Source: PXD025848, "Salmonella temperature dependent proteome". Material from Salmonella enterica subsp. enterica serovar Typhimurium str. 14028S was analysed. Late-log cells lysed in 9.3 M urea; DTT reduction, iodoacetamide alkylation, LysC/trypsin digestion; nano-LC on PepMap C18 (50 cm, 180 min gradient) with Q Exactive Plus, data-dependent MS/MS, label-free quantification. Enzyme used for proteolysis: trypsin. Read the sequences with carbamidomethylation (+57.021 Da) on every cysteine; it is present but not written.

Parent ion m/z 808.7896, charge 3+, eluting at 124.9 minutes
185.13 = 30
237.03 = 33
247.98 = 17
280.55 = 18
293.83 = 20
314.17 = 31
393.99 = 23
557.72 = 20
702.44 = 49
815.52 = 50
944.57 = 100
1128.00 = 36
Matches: {"AIEIKVPDIGTDEVEITEILVK": "60%", "other": "40%"}
Neutral mass: 2423.347 Da
Peak annotations:
b2: 185.13
b3: 314.17
y6: 702.44
y7: 815.52
y8: 944.57